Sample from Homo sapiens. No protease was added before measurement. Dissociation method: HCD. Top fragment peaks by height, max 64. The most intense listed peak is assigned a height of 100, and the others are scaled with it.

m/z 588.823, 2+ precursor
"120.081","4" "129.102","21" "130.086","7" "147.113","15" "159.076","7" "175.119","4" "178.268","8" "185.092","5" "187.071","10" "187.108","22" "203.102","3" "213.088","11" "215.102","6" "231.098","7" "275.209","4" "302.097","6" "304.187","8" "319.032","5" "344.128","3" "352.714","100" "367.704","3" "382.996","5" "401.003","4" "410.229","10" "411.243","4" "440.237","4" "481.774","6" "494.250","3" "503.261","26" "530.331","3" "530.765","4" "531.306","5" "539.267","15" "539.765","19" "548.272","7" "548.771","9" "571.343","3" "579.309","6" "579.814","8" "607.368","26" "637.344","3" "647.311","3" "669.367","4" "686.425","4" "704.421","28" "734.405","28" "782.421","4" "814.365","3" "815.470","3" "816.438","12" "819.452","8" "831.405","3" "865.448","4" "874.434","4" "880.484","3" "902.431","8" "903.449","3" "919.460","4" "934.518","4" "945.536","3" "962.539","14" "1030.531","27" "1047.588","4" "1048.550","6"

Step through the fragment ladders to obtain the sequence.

The precursor appears at m/z 588.823 with charge 2+; its neutral mass is 1175.631 Da.

From a start of water plus a proton (19.018), the y ions read from the C-terminal end:
y1 147.113: +128.095 = K
y2 275.209: +128.096 = K
y 530.331: +255.122 = a stretch that the mass alone does not identify
y 686.425: +156.094 = R
y 815.470: +129.045 = E
y 962.539: +147.069 = F
MH+ minus the last y ion: 214.10 = tentatively D + V, order unknown

Reading from the N-terminal end, the b series starts at a proton (1.007):
b2 215.102: +214.095 = tentatively D + V, order unknown
b 647.311: +432.209 = a stretch that the mass alone does not identify
b 831.405: +184.094 = tentatively P + S, order unknown
b 902.431: +71.026 = A
b 1030.531: +128.100 = K
From the final b ion to the full peptide (MH+, water subtracted): 128.10 = K

Putting the steps together: [gap 214.095]FER[gap 184.094]AKK. This is not a full sequence.

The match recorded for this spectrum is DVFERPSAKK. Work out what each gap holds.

The gap of 214.095 is DV, calculated 214.095.
The gap of 184.094 is PS, calculated 184.085.
Whole peptide: calculated 1175.630 Da, measured 1175.631.

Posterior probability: 99%
Peak assignments: y1 147.113 | y2 275.209 | y5 530.331 | y6 686.425 | y7 815.470 | y8 962.539 | y8 2+ 481.774 | y9 2+ 531.306 | b2 215.102 | b5 647.311 | b7 831.405 | b8 902.431 | b9 1030.531 | y1-H2O 129.102 | y1-NH3 130.086 | b7-NH3 814.365 | a2 187.108 | a8 874.434 | parent-H2O 2+ 579.814 | imm. F 120.081